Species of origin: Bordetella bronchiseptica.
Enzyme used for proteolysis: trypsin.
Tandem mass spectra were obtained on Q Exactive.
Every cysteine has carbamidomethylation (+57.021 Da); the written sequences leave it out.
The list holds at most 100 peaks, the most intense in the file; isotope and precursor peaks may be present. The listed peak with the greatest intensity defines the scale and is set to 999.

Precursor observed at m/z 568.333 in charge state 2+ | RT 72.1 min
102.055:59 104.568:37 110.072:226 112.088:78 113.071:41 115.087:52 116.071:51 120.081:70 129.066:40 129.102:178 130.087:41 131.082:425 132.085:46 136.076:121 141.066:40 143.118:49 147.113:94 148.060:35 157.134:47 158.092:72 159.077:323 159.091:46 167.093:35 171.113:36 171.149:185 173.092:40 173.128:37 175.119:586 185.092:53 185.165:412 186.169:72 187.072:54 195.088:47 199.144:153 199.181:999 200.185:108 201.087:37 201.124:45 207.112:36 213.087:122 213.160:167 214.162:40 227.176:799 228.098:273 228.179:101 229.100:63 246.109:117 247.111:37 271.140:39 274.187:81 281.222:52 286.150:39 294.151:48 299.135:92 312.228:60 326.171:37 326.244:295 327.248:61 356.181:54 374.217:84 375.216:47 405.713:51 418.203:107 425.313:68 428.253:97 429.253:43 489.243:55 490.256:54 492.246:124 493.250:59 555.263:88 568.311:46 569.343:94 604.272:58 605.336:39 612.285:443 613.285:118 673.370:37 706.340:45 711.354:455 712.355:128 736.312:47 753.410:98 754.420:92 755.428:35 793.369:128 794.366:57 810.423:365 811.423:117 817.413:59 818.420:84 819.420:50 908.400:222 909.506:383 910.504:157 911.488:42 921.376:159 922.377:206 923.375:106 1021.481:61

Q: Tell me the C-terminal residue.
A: R = arginine.

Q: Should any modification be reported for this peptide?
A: No reportable modification.

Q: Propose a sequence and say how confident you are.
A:
  IIVVVGHGADR: high

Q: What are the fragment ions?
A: 175.119 (y1) | 418.203 (y4) | 555.263 (y5) | 612.285 (y6) | 711.354 (y7) | 356.181 (y7++) | 810.423 (y8) | 405.713 (y8++) | 227.176 (b2) | 326.244 (b3) | 425.313 (b4) | 158.092 (y1-NH3) | 199.181 (a2) | 129.066 (int GA) | 167.093 (int GH-CO) | 171.149 (int VV-CO) | 185.165 (int IV-CO) | 187.072 (int AD) | 195.088 (int GH) | 199.144 (int VV) | 213.160 (int IV) | 312.228 (int IVV) | 110.072 (imm. H) | 112.088 (imm. R-NH3) | 186.169 (int IV-CO 13C) | 200.185 (a2 13C) | 214.162 (int IV 13C) | 228.179 (b2 13C) | 327.248 (b3 13C) | 613.285 (y6 13C) | 712.355 (y7 13C) | 811.423 (y8 13C)
Likely co-fragmented peptide: SASAPDLPTM(ox)K, charge 2, m/z 567.28; its peaks: 147.113 (y1) | 159.077 (b2) | 246.109 (b3) | 294.151 (y2) | 492.246 (y4) | 605.336 (y5) | 817.413 (y7)